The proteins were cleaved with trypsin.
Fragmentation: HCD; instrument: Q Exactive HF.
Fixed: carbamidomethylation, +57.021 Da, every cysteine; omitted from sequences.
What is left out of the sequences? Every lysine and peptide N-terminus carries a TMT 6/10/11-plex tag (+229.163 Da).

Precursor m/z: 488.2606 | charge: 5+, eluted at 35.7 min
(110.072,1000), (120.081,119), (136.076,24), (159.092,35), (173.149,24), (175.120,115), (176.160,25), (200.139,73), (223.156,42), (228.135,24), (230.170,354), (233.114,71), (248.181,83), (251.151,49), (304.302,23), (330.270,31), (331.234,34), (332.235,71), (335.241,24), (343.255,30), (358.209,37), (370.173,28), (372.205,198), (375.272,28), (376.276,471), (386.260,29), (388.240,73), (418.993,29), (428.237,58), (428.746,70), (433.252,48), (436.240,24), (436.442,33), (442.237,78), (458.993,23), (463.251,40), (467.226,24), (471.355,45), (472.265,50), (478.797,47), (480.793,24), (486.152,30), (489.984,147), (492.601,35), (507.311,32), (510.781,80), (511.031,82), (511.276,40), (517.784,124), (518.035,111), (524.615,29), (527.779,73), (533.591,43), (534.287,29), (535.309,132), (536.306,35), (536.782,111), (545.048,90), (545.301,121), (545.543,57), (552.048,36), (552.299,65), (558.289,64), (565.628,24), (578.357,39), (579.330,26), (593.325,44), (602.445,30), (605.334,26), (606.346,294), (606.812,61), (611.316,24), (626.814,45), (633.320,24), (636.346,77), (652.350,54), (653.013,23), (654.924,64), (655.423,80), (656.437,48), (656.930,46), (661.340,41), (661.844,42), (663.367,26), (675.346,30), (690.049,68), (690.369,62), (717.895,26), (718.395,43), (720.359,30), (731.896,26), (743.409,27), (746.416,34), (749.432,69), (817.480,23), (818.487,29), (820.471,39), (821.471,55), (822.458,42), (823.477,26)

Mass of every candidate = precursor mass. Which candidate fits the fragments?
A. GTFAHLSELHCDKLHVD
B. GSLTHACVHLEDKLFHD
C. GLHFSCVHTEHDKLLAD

The answer is GTFAHLSELHCDKLHVD, option A. b and y ions that find a matching peak: 18 for A, 1 for B and 0 for C.

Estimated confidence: 0.99
Fragment assignments: {"immonium H": 110.072, "immonium F": 120.081, "cleaved tag": 230.170, "y2+": 233.114, "y3+": 370.173, "b5++": 372.205, "b2+": 388.240, "b6++": 428.746, "b7-H2O++": 463.251, "int. HLSE": 467.226, "b7++": 472.265, "a3+": 507.311, "b8-H2O++": 527.779, "b3+": 535.309, "b8++": 536.782, "y7++": 558.289, "y12+++": 565.628, "b9++": 593.325, "b4+": 606.346, "y13+++": 611.316, "y8++": 626.814, "int. CDK": 633.320, "b13+++": 652.350, "b10++": 661.844, "b14+++": 690.049, "b5+": 743.409, "y5-NH3+": 823.477}